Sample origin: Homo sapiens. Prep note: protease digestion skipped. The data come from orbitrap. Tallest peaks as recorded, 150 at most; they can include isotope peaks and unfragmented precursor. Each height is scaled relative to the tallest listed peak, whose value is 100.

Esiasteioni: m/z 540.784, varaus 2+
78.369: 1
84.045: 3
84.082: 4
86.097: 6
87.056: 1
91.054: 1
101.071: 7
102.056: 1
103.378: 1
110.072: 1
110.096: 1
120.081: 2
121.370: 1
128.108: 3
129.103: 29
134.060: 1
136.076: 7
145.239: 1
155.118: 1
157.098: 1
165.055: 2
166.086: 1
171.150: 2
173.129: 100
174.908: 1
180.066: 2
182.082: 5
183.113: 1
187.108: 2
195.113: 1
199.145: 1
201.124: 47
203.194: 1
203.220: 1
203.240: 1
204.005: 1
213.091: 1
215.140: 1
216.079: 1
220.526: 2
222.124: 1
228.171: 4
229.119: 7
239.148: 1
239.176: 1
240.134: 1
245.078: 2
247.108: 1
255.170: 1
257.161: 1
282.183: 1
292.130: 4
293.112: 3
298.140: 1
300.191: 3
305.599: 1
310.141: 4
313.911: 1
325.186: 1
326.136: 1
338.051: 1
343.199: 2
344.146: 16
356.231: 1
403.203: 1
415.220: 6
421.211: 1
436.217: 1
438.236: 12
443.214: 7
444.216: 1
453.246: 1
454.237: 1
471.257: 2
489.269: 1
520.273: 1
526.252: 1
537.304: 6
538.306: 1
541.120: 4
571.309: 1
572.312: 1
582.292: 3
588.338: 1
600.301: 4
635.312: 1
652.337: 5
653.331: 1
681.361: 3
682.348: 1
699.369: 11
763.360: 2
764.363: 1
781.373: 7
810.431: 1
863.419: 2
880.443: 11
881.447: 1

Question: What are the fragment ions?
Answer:
182.082  y1
310.141  y2
438.236  y3
537.304  y4
652.337  y5
781.373  y6
880.443  y7
201.124  b2
300.191  b3
292.130  y2-H2O
293.112  y2-NH3
421.211  y3-NH3
520.273  y4-NH3
763.360  y6-H2O
863.419  y7-NH3
183.113  b2-H2O
282.183  b3-H2O
526.252  b5-H2O
173.129  a2
171.150  internal VV-CO
199.145  internal VV
228.171  internal VK
229.119  internal VE
245.078  internal ED
257.161  internal KQ
326.136  internal VED-H2O
343.199  internal DVK
344.146  internal VED
356.231  internal VKQ
443.214  internal VVED
471.257  internal DVKQ
84.045  immonium E-H2O
84.082  immonium K-NH3
101.071  immonium Q
102.056  immonium E
136.076  immonium Y
444.216  internal VVED M+1
538.306  y4 M+1
764.363  y6-H2O M+1
881.447  y7 M+1

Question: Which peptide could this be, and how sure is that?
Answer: TVVEDVKQY (almost certain, 99%)

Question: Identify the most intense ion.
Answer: The peak at m/z 173.129 comes from a2, that is, the first 2 residues (TV), charge 1+, minus CO.

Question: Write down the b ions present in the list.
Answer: b2 and b3.

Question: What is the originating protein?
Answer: RNA-binding protein Musashi homolog 2 (MSI2, Q96DH6), residues 121 to 129.

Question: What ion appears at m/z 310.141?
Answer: m/z 310.141 is assigned as y2, that is, the last 2 residues (QY), charge 1+.